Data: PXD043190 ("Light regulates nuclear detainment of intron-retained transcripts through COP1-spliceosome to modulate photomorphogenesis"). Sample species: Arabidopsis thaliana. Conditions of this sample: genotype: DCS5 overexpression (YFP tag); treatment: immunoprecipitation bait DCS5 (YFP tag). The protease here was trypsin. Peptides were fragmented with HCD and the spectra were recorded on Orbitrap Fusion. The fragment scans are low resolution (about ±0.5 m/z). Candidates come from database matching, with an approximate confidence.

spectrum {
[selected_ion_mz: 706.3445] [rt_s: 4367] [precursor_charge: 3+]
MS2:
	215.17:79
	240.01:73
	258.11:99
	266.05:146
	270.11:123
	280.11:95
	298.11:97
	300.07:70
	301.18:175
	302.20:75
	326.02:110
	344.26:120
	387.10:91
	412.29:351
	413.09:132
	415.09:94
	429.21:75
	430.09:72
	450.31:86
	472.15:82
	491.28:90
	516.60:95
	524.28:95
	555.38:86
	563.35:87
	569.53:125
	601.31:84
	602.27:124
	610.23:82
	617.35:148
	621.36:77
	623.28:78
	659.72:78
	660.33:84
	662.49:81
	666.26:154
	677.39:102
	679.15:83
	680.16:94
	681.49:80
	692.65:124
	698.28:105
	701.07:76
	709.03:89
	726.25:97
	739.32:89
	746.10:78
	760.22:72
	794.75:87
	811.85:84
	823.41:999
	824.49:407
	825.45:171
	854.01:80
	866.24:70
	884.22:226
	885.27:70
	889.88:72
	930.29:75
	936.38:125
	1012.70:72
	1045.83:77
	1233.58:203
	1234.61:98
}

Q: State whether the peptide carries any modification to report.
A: No modification to report.

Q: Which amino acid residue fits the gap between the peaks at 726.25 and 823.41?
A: The observed gap, 97.16, agrees with the residue mass of proline (P), 97.05.

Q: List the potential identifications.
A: VDEAWPSVPSILPSDAYDR (very strong)

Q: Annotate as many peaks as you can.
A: 524.28: y4, 726.25: y6 +SD, 823.41: y7 +P, 412.29: y7^2+, 936.38: y8 +L, 1233.58: y11 +PSI, 617.35: y11^2+, 215.17: b2 +VD, 344.26: b3 +E, 415.09: b4 +A, 601.31: b5 +W, 698.28: b6 +P, 491.28: b9^2+ +SVP, 621.36: y5-H2O, 326.02: b3-H2O, 824.49: y7 isotope, 1234.61: y11 isotope